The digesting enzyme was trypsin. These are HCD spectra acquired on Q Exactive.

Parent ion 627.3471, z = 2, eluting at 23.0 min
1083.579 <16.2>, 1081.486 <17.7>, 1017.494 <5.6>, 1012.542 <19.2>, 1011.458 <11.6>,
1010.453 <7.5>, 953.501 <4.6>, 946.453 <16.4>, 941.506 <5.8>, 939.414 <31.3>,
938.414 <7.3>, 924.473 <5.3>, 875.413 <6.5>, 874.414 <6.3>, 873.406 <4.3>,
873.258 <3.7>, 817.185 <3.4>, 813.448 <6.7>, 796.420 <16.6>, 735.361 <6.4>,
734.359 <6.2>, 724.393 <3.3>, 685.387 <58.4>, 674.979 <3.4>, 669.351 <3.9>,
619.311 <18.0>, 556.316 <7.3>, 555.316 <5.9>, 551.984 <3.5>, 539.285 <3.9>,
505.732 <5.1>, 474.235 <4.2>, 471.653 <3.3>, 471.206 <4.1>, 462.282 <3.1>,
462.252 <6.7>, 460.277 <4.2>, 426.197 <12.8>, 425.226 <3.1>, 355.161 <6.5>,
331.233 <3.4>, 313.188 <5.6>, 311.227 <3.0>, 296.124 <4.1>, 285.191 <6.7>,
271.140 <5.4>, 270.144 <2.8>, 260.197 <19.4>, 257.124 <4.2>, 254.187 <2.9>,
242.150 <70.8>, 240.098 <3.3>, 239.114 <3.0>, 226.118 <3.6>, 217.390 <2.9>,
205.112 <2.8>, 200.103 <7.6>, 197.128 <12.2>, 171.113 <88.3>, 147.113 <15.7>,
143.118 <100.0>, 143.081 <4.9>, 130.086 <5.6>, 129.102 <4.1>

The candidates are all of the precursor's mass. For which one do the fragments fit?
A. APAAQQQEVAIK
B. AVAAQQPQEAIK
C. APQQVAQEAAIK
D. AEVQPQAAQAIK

AVAAQQPQEAIK, choice B. Match counts for b and y ions: 3 for A, 12 for B, 3 for C and 3 for D.

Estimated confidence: 99%
Interpreted peaks: 147.113 is y(1); 260.197 is y(2); 331.233 is y(3); 460.277 is y(4); 685.387 is y(6); 813.448 is y(7); 941.506 is y(8); 1012.542 is y(9); 1083.579 is y(10); 171.113 is b(2); 242.150 is b(3); 313.188 is b(4); 129.102 is y(1)-H2O; 130.086 is y(1)-NH3; 796.420 is y(7)-NH3; 924.473 is y(8)-NH3; 462.252 is y(8)-H2O²⁺; 143.118 is a(2); 285.191 is a(4); 143.081 is internal AA; 200.103 is internal AQ; 226.118 is internal QP; 257.124 is internal QQ; 271.140 is internal AAQ; 355.161 is internal PQE; 426.197 is internal PQEA; 539.285 is internal PQEAI